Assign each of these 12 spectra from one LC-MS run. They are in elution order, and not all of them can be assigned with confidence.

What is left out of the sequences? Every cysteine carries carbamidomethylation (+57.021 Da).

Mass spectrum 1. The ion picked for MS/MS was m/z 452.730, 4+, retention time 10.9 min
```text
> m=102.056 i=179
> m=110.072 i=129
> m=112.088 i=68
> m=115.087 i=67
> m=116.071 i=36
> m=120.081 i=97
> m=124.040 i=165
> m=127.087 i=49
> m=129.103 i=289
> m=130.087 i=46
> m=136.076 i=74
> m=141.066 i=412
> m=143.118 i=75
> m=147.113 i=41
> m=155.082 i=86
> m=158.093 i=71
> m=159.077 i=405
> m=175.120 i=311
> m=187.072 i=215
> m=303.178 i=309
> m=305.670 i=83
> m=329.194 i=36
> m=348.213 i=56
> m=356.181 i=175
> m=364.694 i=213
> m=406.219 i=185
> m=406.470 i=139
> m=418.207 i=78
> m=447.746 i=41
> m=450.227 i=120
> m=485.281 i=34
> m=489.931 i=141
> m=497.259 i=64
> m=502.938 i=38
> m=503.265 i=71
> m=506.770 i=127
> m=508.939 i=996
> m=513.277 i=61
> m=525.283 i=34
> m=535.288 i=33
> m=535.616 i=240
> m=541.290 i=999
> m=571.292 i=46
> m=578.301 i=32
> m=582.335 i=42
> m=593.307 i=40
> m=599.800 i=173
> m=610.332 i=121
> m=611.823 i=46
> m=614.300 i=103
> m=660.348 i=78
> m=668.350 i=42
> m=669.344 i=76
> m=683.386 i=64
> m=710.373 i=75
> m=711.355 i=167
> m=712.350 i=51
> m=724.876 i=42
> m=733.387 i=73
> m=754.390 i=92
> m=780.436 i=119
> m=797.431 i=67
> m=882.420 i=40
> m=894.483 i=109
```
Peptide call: GEPGLRGEIGNPGRDGAR
Match confidence: 90%
PTMs: none
Formula: C73H122N28O26
Theoretical neutral mass: 1806.9085 Da
Organism: Homo sapiens
Order not fixed by the main ion series: G1-E2, L5-R6, G10-N11, P12-R14, G16-A17
Peak labels: 175.120: y(1), 303.178: y(3), 418.207: y(4), 364.694: y(7)++, 450.227: y(9)++, 506.770: y(10)++, 571.292: y(11)++, 599.800: y(12)++, 489.931: y(14)+++, 508.939: y(15)+++, 541.290: y(16)+++, 406.219: y(16)++++, 187.072: b(2), 610.332: b(6), 305.670: b(6)++, 158.093: y(1)-NH3, 614.300: y(6)-NH3, 710.373: y(7)-H2O, 711.355: y(7)-NH3, 356.181: y(7)-NH3++, 882.420: y(9)-NH3, 669.344: y(13)-NH3++, 754.390: y(15)-NH3++, 593.307: b(6)-NH3, 159.077: a(2), 582.335: a(6), 127.087: int(PG-CO), 155.082: int(PG), 102.056: imm. E, 112.088: imm. R-NH3, 406.470: y(16)++++ iso1

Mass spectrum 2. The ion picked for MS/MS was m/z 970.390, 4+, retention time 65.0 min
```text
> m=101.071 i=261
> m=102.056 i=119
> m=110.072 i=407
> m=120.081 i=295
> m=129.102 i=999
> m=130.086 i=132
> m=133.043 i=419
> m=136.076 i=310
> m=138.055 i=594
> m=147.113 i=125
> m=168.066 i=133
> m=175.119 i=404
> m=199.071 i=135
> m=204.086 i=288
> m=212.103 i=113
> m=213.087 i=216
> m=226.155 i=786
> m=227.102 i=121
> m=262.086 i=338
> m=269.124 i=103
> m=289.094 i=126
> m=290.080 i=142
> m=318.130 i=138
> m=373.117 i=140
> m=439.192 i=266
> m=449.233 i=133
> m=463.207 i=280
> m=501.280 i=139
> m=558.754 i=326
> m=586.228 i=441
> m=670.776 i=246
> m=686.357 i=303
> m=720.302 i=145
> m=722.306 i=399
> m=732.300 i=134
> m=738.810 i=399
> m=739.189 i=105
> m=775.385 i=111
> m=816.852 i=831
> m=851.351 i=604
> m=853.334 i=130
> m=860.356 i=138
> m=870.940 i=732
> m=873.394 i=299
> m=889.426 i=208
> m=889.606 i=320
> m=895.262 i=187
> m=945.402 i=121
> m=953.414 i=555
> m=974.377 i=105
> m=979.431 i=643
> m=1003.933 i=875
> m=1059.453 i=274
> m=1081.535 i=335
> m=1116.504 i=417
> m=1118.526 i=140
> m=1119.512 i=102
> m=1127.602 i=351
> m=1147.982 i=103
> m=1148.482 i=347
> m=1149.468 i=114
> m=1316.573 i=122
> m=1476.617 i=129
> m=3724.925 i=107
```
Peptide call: CTDPKFQGQTCEMCQTCLGVCAEHKECVQCR with an M+1 precursor
Match confidence: 35%
Not ruled out: CTDPKFQGQ(deam)TCEMCQTCLGVCAEHKECVQCR, probability 30%; CTDPKFQGQTCEMCQ(deam)TCLGVCAEHKECVQCR, probability 15%; CTDPKFQ(deam)GQTCEMCQTCLGVCAEHKECVQCR, probability 10%
Organism: Homo sapiens
Peak labels (top candidate): 175.119: y(1), 463.207: y(3), 722.306: y(5), 851.351: y(6), 979.431: y(7), 1116.504: y(8), 558.754: y(8)++, 1316.573: y(10), 1476.617: y(11), 738.810: y(11)++, 816.852: y(13)++, 873.394: y(14)++, 953.414: y(15)++, 1003.933: y(16)++, 1147.982: y(18)++, 262.086: b(2), 439.192: b(7)++, 1059.453: y(17)-NH3++, 732.300: b(6)-NH3, 860.356: b(7)-NH3, 133.043: a(1), 213.087: int(DP), 226.155: int(PK), 289.094: int(CQ), 290.080: int(CE), 501.280: int(PKFQ), 686.357: int(PKFQGQ), 101.071: imm. Q, 102.056: imm. E, 110.072: imm. H, 120.081: imm. F, 1148.482: y(18)++ iso1

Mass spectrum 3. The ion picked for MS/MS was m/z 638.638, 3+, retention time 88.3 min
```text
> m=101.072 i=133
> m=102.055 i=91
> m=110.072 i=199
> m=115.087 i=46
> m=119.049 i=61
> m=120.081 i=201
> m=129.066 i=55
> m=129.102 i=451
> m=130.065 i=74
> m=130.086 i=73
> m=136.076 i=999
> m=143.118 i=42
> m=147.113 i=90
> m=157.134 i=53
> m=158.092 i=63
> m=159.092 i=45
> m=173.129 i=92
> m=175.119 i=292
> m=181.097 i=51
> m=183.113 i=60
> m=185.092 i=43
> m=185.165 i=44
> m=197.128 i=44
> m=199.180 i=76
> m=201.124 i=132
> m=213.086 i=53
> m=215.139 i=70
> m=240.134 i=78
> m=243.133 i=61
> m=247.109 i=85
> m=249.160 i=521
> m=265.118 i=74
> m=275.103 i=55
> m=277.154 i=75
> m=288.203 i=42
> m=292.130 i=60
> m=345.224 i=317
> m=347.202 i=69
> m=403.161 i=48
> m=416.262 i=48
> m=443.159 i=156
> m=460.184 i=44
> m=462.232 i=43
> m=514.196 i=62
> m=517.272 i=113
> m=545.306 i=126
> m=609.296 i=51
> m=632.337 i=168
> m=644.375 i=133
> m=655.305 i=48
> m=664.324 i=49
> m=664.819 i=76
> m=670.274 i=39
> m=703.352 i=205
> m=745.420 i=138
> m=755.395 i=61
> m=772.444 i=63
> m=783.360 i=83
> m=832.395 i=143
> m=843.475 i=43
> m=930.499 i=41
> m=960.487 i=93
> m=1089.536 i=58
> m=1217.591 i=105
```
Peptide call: YIEYQGAEKEWGDGIR
Match confidence: 99%
PTMs: none
Formula: C86H124N22O28
Theoretical neutral mass: 1912.8955 Da
Order not fixed by the main ion series: Y1-I2, E3-Q5, G6-A7, G12-D13
Peak labels: 175.119: y(1), 288.203: y(2), 345.224: y(3), 517.272: y(5), 703.352: y(6), 832.395: y(7), 960.487: y(8), 1089.536: y(9), 1217.591: y(11), 609.296: y(11)++, 277.154: b(2), 158.092: y(1)-NH3, 664.324: y(12)-H2O++, 664.819: y(12)-NH3++, 249.160: a(2), 129.066: int(GA), 215.139: int(IE-CO), 243.133: int(IE), 292.130: int(YQ), 101.072: imm. Q, 102.055: imm. E, 136.076: imm. Y, 159.092: imm. W

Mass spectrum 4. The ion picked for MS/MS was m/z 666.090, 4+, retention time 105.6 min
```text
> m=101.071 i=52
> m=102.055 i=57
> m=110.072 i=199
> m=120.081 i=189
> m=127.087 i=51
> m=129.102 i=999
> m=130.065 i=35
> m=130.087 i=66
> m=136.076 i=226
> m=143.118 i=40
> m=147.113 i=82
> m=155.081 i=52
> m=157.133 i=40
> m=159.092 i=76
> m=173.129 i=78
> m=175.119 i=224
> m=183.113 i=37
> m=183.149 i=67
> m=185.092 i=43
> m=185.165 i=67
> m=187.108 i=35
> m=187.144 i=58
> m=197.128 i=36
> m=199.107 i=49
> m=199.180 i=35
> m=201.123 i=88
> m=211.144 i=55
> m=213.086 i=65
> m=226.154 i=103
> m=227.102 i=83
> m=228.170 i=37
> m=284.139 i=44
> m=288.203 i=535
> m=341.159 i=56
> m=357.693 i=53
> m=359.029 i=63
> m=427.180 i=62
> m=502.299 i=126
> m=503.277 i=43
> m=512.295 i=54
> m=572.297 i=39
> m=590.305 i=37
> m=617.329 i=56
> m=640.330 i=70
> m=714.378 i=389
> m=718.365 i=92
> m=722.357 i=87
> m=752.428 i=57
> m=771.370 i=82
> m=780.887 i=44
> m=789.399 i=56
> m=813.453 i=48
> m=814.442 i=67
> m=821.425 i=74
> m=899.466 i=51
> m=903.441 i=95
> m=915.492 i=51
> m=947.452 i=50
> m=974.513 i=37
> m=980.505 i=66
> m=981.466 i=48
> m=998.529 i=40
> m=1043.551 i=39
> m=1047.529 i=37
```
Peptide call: RQFASQANVVGPWIQTKM(ox)EEIGR
Match confidence: 90%
PTMs: oxidation on M18
Formula: C116H185N35O35S
Theoretical neutral mass: 2660.3493 Da
Organism: Homo sapiens
Order not fixed by the main ion series: R1-A4, G11-G22
Peak labels: 175.119: y(1), 780.887: y(13)++, 503.277: b(4), 590.305: b(5), 718.365: b(6), 789.399: b(7), 903.441: b(8), 814.442: y(7)-CH4SO, 915.492: y(8)-CH4SO, 1043.551: y(9)-CH4SO, 821.425: y(14)-H2O++, 572.297: b(5)-H2O, 101.071: imm. Q, 102.055: imm. E, 120.081: imm. F, 159.092: imm. W
Apparently also in the isolation window: VKGDM(ox)DVSVPKVEGEMKVPDVDIR/4 at m/z 665.34, with 228.170: b(2), 288.203: y(2), 502.299: y(4), 617.329: y(5), 714.378: y(6), 947.452: b(9)

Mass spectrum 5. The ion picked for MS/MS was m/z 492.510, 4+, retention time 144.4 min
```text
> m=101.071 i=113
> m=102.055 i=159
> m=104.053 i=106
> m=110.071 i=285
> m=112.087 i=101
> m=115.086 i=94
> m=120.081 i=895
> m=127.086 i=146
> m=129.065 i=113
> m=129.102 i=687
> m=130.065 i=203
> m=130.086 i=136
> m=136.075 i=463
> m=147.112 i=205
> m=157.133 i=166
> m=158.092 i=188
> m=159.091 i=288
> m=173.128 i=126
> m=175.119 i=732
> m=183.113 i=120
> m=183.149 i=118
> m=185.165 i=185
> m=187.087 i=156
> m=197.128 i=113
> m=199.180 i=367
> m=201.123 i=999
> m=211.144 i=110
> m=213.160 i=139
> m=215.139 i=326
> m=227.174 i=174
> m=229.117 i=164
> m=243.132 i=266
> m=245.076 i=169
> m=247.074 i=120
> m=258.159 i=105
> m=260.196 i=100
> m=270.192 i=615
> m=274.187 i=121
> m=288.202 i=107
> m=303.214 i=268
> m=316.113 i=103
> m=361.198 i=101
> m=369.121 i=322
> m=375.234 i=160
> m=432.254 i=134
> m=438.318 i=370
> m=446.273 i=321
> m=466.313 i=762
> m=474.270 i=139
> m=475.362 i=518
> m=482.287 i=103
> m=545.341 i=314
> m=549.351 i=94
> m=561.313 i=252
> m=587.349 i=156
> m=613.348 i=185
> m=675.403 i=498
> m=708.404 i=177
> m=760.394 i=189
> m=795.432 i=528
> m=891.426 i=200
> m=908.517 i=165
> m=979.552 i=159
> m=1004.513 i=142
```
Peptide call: RLPVM(ox)MDEALSYLEKR
Match confidence: 90%
Not ruled out: RLPVMM(ox)DEALSYLEKR, probability 10%
PTMs: oxidation on M5
Formula: C85H143N23O26S2
Theoretical neutral mass: 1966.0016 Da
Organism: Homo sapiens
Order not fixed by the main ion series: R1-L2, P3-V4, M6-E8
Peak labels (top candidate): 175.119: y(1), 303.214: y(2), 432.254: y(3), 545.341: y(4), 708.404: y(5), 795.432: y(6), 908.517: y(7), 979.552: y(8), 270.192: b(2), 466.313: b(4), 613.348: b(5), 158.092: y(1)-NH3, 127.086: b(2)-NH3++, 549.351: b(5)-CH4SO, 438.318: a(4), 316.113: int(DEA), 102.055: imm. E, 104.053: imm. M, 112.087: imm. R-NH3, 136.075: imm. Y

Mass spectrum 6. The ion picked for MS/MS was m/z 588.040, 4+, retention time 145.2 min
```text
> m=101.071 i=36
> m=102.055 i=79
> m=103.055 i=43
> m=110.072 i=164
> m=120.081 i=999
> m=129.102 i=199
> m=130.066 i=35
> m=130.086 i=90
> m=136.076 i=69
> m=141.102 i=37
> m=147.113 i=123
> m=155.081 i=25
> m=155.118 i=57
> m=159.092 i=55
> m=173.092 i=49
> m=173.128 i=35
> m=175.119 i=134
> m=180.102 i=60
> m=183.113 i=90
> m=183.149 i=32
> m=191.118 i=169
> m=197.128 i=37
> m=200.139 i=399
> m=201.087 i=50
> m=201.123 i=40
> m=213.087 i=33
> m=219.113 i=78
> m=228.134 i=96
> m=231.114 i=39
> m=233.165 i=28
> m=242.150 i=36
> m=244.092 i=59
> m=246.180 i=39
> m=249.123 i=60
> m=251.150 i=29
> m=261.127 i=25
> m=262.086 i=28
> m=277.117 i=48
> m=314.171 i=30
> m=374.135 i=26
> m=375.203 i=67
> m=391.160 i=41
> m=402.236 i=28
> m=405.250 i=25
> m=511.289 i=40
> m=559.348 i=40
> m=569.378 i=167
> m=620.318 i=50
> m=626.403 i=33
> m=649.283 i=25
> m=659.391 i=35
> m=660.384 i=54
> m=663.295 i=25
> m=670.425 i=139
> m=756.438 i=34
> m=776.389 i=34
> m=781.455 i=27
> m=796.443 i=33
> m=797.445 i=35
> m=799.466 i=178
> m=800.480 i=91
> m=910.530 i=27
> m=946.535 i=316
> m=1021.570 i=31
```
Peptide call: FAEFDQIM(ox)KSDPDHLAELVK
Match confidence: 90%
PTMs: oxidation on M8
Formula: C105H161N25O34S
Theoretical neutral mass: 2348.1358 Da
Organism: Homo sapiens
Order not fixed by the main ion series: F1-A2, E3-D11, P12-D13, H14-L15, A16-L18
Peak labels: 147.113: y(1), 246.180: y(2), 559.348: y(5), 405.250: y(7)++, 1021.570: y(9), 511.289: y(9)++, 219.113: b(2), 129.102: y(1)-H2O, 130.086: y(1)-NH3, 191.118: a(2), 314.171: int(LAE), 391.160: int(FDQ), 101.071: imm. Q, 102.055: imm. E, 110.072: imm. H, 120.081: imm. F

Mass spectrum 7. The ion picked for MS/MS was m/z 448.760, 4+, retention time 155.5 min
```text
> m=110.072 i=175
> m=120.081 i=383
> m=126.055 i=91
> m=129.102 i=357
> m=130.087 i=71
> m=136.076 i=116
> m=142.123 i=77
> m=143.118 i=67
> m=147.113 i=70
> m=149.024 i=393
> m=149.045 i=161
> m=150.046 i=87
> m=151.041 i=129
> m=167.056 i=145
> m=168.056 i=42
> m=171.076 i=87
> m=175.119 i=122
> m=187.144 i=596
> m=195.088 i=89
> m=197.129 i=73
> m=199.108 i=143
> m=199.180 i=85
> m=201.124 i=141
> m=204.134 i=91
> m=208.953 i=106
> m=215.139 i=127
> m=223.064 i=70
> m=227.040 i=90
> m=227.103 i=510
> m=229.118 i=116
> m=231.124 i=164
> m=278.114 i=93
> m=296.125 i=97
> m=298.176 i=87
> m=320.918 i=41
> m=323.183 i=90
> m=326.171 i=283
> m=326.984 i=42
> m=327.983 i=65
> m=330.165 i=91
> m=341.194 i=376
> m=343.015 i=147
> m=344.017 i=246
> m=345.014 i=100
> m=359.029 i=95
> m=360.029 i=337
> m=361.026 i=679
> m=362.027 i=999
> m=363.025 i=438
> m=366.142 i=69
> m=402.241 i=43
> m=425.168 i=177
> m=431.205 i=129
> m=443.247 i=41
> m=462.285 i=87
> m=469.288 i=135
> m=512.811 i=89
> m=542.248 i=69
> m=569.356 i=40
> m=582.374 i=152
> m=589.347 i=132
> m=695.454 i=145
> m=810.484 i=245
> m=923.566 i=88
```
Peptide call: ESPEVLLTLDILKHGK
Match confidence: 99%
PTMs: none
Formula: C81H138N20O25
Theoretical neutral mass: 1791.0142 Da
Organism: Homo sapiens
Order not fixed by the main ion series: E1-V5
Peak labels: 147.113: y(1), 204.134: y(2), 341.194: y(3), 469.288: y(4), 582.374: y(5), 695.454: y(6), 810.484: y(7), 923.566: y(8), 462.285: y(8)++, 512.811: y(9)++, 569.356: y(10)++, 542.248: b(5), 129.102: y(1)-H2O, 130.087: y(1)-NH3, 323.183: y(3)-H2O, 296.125: b(3)-H2O, 425.168: b(4)-H2O, 110.072: imm. H

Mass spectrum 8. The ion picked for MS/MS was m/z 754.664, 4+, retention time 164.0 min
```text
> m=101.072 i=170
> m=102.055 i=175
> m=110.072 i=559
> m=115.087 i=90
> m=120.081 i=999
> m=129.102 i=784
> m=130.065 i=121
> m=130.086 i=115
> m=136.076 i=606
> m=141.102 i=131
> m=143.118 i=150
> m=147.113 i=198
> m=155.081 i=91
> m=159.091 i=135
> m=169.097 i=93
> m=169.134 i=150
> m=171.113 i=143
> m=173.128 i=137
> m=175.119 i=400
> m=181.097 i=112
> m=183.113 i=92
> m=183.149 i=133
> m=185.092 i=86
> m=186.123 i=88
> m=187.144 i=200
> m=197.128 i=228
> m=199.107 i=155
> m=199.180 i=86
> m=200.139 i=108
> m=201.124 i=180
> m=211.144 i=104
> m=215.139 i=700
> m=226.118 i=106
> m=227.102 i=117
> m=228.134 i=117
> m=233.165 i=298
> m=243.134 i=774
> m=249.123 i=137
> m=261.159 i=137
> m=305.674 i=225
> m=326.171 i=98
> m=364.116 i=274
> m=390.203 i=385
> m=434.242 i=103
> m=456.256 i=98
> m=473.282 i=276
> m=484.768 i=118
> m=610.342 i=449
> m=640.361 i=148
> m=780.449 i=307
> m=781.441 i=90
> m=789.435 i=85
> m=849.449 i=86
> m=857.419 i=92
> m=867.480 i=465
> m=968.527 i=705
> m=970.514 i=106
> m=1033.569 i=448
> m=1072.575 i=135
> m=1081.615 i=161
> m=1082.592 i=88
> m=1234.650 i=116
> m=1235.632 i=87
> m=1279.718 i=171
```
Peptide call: LEFLYDKLREQTLSPTITSGLHNIAR
Match confidence: 90%
PTMs: none
Formula: C135H219N37O41
Theoretical neutral mass: 3014.6189 Da
Organism: Homo sapiens
Order not fixed by the main ion series: L1-E2, L4-L13, P15-T16, G20-L21, N23-A25
Peak labels: 175.119: y(1), 473.282: y(4), 610.342: y(5), 305.674: y(5)++, 780.449: y(7), 867.480: y(8), 434.242: y(8)++, 968.527: y(9), 484.768: y(9)++, 1081.615: y(10), 1279.718: y(12), 640.361: y(12)++, 456.256: y(13)+++, 243.134: b(2), 390.203: b(3), 215.139: a(2), 143.118: int(GL-CO), 171.113: int(GL), 173.128: int(LS-CO), 181.097: int(PT-H2O), 183.113: int(LS-H2O), 185.092: int(SP), 199.107: int(PT), 200.139: int(NI-CO), 201.124: int(LS), 228.134: int(NI), 233.165: int(FL-CO), 261.159: int(FL), 101.072: imm. Q, 102.055: imm. E, 110.072: imm. H, 120.081: imm. F, 136.076: imm. Y

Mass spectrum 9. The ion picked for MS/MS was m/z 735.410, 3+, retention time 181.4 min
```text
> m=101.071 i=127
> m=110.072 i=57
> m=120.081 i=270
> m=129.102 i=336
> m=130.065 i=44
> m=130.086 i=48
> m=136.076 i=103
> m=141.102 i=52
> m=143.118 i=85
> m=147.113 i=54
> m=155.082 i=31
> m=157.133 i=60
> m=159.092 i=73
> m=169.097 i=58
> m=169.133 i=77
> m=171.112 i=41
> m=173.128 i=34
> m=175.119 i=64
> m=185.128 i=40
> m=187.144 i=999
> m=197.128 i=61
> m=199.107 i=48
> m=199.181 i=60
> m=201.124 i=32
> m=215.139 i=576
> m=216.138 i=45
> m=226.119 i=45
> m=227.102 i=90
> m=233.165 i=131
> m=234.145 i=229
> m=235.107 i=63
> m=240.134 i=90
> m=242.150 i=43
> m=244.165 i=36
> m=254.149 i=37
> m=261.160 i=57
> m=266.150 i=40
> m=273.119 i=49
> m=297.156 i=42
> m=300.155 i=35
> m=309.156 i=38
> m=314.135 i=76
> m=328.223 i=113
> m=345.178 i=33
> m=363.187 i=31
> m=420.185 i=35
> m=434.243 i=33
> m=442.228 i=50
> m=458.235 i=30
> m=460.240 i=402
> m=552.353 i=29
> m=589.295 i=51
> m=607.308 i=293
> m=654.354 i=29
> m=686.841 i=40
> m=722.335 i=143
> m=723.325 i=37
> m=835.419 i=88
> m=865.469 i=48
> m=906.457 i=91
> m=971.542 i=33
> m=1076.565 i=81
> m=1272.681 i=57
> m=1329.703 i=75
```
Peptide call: TLLFSGQKGPVGLAIDFPESK
Match confidence: 90%
PTMs: none
Formula: C102H162N24O30
Theoretical neutral mass: 2203.1889 Da
Organism: Homo sapiens
Order not fixed by the main ion series: T1-L2, F4-K8, P10-V11, G12-L13
Peak labels: 147.113: y(1), 234.145: y(2), 363.187: y(3), 460.240: y(4), 607.308: y(5), 722.335: y(6), 835.419: y(7), 906.457: y(8), 1076.565: y(10), 1272.681: y(12), 1329.703: y(13), 215.139: b(2), 328.223: b(3), 129.102: y(1)-H2O, 130.086: y(1)-NH3, 345.178: y(3)-H2O, 442.228: y(4)-H2O, 589.295: y(5)-H2O, 197.128: b(2)-H2O, 187.144: a(2), 143.118: int(GL-CO), 155.082: int(GP), 157.133: int(LA-CO), 171.112: int(GL), 185.128: int(LA), 199.107: int(PE-CO), 227.102: int(PE), 233.165: int(LF-CO), 235.107: int(FS), 242.150: int(GLA), 254.149: int(GPV), 261.160: int(LF), 273.119: int(SGQ), 300.155: int(AID), 314.135: int(PES), 420.185: int(FSGQ), 101.071: imm. Q, 120.081: imm. F

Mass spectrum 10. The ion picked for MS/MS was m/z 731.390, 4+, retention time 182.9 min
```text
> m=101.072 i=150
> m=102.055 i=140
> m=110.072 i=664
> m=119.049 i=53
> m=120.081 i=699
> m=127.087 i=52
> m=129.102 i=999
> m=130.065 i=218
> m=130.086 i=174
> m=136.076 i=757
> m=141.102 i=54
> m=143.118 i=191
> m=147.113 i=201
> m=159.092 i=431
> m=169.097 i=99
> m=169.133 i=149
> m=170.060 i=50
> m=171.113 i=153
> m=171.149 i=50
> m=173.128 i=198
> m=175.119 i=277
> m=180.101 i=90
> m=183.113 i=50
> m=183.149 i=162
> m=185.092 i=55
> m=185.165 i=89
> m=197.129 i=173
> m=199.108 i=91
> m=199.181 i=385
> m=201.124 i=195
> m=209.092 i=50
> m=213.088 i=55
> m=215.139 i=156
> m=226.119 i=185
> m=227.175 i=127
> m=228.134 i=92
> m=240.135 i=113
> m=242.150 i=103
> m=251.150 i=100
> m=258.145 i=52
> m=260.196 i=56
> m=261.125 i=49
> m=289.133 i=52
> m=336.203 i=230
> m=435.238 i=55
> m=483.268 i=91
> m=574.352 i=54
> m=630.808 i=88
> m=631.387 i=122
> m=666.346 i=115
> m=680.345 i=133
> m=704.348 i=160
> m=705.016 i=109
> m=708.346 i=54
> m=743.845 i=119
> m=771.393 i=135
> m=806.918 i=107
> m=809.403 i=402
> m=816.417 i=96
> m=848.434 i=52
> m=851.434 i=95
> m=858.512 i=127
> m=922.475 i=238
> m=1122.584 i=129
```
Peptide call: VVHLLNDQHM(ox)GVVTAAVSLITCLCKK
Match confidence: 90%
PTMs: oxidation on M10
Formula: C126H216N36O37S3
Theoretical neutral mass: 2921.5289 Da
Organism: Homo sapiens
Order not fixed by the main ion series: V1-H3, L4-G11, V13-A16, S18-L19, C22-L23, C24-K25
Peak labels: 147.113: y(1), 435.238: y(3), 708.346: y(5), 809.403: y(6), 922.475: y(7), 1122.584: y(9), 336.203: b(3), 630.808: b(11)++, 680.345: b(12)++, 851.434: b(16)++, 129.102: y(1)-H2O, 130.086: y(1)-NH3, 771.393: b(14)-H2O++, 806.918: b(15)-H2O++, 171.149: a(2), 240.135: int(AVS-H2O), 242.150: int(AAV), 258.145: int(AVS), 101.072: imm. Q, 110.072: imm. H

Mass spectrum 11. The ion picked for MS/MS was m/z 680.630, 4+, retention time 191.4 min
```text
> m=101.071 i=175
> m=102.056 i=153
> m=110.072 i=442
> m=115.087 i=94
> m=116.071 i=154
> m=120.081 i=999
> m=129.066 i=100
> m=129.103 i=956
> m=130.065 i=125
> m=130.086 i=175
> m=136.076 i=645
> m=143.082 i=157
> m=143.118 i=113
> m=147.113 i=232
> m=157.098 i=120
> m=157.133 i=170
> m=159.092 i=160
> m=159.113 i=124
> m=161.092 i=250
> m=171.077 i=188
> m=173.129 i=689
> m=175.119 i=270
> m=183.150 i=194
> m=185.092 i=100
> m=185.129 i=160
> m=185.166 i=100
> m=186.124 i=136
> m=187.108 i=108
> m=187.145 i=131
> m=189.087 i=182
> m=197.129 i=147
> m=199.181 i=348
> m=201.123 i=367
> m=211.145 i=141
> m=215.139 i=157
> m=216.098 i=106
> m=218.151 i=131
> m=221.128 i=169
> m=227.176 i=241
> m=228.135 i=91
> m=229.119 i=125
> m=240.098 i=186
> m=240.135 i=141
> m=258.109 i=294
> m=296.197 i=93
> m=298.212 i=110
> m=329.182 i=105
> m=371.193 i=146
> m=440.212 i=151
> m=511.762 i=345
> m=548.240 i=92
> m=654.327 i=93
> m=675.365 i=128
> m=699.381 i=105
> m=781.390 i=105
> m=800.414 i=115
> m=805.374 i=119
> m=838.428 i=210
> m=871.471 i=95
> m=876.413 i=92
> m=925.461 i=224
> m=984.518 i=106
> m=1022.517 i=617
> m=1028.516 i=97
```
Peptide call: TSSIIIALTDGKLDGLVPSYAEKEAK
Match confidence: 90%
PTMs: none
Formula: C121H203N29O41
Theoretical neutral mass: 2718.4691 Da
Organism: Homo sapiens
Order not fixed by the main ion series: T1-S2, S3-V17, A21-E24
Peak labels: 147.113: y(1), 218.151: y(2), 675.365: y(6), 838.428: y(7), 925.461: y(8), 1022.517: y(9), 511.762: y(9)++, 189.087: b(2), 129.103: y(1)-H2O, 130.086: y(1)-NH3, 201.123: y(2)-NH3, 329.182: y(3)-H2O, 171.077: b(2)-H2O, 258.109: b(3)-H2O, 371.193: b(4)-H2O, 161.092: a(2), 298.212: int(IIA), 102.056: imm. E, 136.076: imm. Y

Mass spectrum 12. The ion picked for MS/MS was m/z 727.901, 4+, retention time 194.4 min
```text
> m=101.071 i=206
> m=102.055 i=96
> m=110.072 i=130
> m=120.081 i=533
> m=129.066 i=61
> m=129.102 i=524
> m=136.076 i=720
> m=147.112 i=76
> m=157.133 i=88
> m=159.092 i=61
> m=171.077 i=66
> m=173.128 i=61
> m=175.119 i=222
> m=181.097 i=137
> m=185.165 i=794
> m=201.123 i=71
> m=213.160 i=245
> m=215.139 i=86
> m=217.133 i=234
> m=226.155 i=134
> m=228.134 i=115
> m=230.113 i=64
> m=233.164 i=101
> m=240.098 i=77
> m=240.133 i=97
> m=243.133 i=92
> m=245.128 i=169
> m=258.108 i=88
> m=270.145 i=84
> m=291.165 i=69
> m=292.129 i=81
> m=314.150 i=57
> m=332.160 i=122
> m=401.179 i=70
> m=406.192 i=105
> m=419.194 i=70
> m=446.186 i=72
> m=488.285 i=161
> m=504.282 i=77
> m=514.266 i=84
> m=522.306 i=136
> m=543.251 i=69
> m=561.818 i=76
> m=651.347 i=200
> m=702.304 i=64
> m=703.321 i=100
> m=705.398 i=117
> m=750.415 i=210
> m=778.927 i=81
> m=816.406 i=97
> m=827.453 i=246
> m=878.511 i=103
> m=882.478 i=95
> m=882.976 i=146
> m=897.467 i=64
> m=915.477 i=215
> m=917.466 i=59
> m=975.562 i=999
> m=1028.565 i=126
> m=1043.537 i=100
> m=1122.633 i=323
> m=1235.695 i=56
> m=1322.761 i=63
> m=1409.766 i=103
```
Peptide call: IVSTQEKELVQPFSSLFPKVEYIAR
Match confidence: 99%
PTMs: none
Formula: C135H214N32O39
Theoretical neutral mass: 2907.5746 Da
Organism: Homo sapiens
Order not fixed by the main ion series: I1-V2, S3-E8, V10-Q11, S15-L16, Y22-A24
Peak labels: 175.119: y(1), 522.306: y(4), 651.347: y(5), 750.415: y(6), 878.511: y(7), 975.562: y(8), 488.285: y(8)++, 1122.633: y(9), 561.818: y(9)++, 1322.761: y(11), 1409.766: y(12), 705.398: y(12)++, 778.927: y(13)++, 827.453: y(14)++, 213.160: b(2), 915.477: b(8), 1028.565: b(9), 882.478: y(15)-H2O++, 882.976: y(15)-NH3++, 897.467: b(8)-H2O, 185.165: a(2), 173.128: int(SL-CO), 201.123: int(SL), 215.139: int(EL-CO), 217.133: int(PF-CO), 226.155: int(PK), 228.134: int(VQ), 230.113: int(TQ), 240.098: int(QE-H2O), 243.133: int(EL), 245.128: int(PF), 258.108: int(QE), 314.150: int(PFS-H2O), 332.160: int(PFS), 419.194: int(PFSS), 446.186: int(STQE), 101.071: imm. Q, 102.055: imm. E, 120.081: imm. F, 136.076: imm. Y

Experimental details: Organism: Homo sapiens. Sample conditions: material: primary fibroblasts; treatment: untreated control; extract: cytoplasmic fraction; method: LC-MS/MS data-dependent, Q Exactive, label-free. Enzyme: trypsin. Fragmentation | HCD.